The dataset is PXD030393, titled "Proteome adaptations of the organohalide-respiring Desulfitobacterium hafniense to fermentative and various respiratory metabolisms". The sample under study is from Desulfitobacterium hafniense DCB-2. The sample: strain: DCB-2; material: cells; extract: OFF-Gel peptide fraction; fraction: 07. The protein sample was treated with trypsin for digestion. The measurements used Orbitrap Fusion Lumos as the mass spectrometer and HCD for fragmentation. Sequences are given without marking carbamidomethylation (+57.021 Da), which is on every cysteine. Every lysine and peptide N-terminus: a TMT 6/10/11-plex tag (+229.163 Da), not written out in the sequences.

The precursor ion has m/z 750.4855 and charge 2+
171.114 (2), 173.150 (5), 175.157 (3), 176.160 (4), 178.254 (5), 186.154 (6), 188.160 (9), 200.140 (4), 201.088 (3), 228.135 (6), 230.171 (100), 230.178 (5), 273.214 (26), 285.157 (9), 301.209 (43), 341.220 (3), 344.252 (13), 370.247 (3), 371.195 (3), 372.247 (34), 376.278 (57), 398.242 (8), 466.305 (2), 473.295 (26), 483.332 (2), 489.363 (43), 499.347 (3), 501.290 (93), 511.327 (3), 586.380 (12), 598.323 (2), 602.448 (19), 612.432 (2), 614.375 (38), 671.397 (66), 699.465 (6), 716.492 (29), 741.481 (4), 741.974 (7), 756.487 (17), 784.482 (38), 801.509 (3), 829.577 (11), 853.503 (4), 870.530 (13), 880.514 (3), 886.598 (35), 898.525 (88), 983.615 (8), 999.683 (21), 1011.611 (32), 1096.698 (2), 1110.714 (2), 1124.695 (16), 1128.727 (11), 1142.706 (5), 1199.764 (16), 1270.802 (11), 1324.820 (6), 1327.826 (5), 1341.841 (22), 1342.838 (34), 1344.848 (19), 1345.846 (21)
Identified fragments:
376.278 → y1 +K
489.363 → y2 +L
602.448 → y3 +I
716.492 → y4 +N
829.577 → y5 +L
886.598 → y6 +G
999.683 → y7 +L
1128.727 → y8 +E
1199.764 → y9 +A
301.209 → b1 +A
372.247 → b2 +A
501.290 → b3 +E
614.375 → b4 +L
671.397 → b5 +G
784.482 → b6 +L
898.525 → b7 +N
1011.611 → b8 +I
1124.695 → b9 +L
699.465 → y4-NH3
1110.714 → y8-H2O
880.514 → b7-H2O
273.214 → a1
344.252 → a2
473.295 → a3
586.380 → a4
756.487 → a6
870.530 → a7
983.615 → a8
1096.698 → a9
741.481 → p-H2O 2+
741.974 → p-NH3 2+
171.114 → internal-LG
200.140 → internal-LN-CO
201.088 → internal-AE
228.135 → internal-LN
285.157 → internal-GLN
341.220 → internal-LNI
371.195 → internal-AELG
398.242 → internal-LGLN
230.171 → tag ion
Best match: AAELGLNILK
Confidence: very high
Elemental formula: C63[13C]8H124N14[15N]2O18 | Monoisotopic mass: 1498.9489 Da | Precursor mass error: +5.1 ppm | Explained intensity: 84% | Bonds covered: 9 of 9 | Source protein: Ferredoxin (Dhaf_3310, B8G2H8) | Species: Desulfitobacterium hafniense